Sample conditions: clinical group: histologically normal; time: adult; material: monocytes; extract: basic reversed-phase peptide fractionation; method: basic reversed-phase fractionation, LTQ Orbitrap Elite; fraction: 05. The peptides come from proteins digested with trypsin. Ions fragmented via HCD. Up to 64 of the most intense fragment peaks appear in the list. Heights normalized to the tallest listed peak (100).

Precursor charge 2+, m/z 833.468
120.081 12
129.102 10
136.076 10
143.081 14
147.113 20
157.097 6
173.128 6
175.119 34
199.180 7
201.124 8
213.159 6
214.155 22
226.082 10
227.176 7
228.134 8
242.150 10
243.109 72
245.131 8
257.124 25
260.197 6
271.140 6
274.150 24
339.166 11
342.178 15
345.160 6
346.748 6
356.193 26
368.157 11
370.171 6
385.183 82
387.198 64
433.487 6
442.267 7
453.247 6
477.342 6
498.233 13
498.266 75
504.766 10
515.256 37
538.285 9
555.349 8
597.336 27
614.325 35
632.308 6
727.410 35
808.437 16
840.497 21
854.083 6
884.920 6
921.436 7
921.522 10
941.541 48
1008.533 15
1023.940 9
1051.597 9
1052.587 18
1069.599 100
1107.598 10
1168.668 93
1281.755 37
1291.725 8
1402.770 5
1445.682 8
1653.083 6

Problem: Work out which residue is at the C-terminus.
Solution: Arginine (R).

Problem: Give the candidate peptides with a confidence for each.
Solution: (+43.01)-VNQLVQTLIVQPDR
Estimated confidence: very high, 99%

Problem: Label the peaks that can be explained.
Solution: 1069.599 y9 | 1168.668 y10 | 385.183 b3 | 498.266 b4 | 243.109 int(NQ) | 387.198 y3 | 941.541 y8 | 1281.755 y11 | 515.256 y4 | 614.325 y5 | 727.410 y6 | 175.119 y1 | 597.336 b5 | 356.193 int(NQL) | 257.124 b2 | 214.155 int(QL-CO) | 840.497 y7 | 808.437 b7-H2O | 143.081 b1 | 498.233 y4-NH3 | 368.157 b3-NH3 | 242.150 int(QL) | 921.522 b8-H2O | 1051.597 y9-H2O | 228.134 int(VQ) | 442.267 int(LVQT) | 227.176 int(LI) | 199.180 int(LI-CO) | 370.171 y3-NH3 | 213.159 int(LV)

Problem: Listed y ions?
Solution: y1, y3, y4, y5, y6, y7, y8, y9, y10 and y11.

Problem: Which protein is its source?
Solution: Rho GTPase-activating protein 4 (ARHGAP4, P98171), residues 680 to 693.